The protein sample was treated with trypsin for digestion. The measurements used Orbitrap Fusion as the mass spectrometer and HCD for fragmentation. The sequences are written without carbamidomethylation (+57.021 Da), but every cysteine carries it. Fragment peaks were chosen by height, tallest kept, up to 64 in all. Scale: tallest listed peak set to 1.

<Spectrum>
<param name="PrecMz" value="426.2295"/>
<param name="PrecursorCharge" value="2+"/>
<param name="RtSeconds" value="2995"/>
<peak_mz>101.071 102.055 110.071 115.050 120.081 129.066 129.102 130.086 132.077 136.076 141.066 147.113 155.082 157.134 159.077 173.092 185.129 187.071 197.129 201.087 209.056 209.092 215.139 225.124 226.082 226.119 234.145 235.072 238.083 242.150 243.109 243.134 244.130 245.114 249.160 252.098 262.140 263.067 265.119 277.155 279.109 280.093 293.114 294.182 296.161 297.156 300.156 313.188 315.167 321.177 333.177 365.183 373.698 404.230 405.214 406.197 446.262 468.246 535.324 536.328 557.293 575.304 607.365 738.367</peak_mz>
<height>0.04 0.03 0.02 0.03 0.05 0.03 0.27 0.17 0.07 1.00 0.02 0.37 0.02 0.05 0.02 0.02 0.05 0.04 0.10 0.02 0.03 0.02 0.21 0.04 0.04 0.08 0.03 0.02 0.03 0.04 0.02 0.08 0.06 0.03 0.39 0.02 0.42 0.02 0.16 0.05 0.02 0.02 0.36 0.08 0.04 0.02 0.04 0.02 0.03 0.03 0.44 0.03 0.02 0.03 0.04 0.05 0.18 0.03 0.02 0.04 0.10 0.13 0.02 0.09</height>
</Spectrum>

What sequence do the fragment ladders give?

A precursor at m/z 426.2295 with charge 2+ means a neutral mass of 850.444 Da.

y ions in order from the C-terminus, measured from water plus a proton (19.018):
y1 147.113: +128.095 = K
y2 262.140: +115.027 = D
y3 333.177: +71.037 = A
y4 446.262: +113.085 = L/I
y5 575.304: +129.042 = E
y6 738.367: +163.063 = Y
Final y -> MH+: 113.08 = L/I

In the b series, reading runs from the N-terminus and begins at a proton (1.007):
b2 277.155: +276.148 = tentatively L/I + Y, order unknown
b3 406.197: +129.042 = E

The matched peptide reads LYEIADK and has a calculated mass of 850.444 Da. Note that the steps do not separate L from I.

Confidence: almost certain, 99%
Ions assigned: immonium E (102.055), y1-H2O (129.102), y1-NH3 (130.086), immonium Y (136.076), y1 (147.113), internal IA-CO (157.134), internal AD-CO (159.077), internal IA (185.129), internal AD (187.071), internal EI-CO (215.139), internal EI-H2O (225.124), internal EI (243.134), y2-H2O (244.130), y2-NH3 (245.114), a2 (249.160), y2 (262.140), internal YE-CO (265.119), b2 (277.155), internal YE (293.114), internal IAD (300.156), y3-H2O (315.167), y3 (333.177), b3 (406.197), y4 (446.262), y5-H2O (557.293), y5 (575.304), y6 (738.367)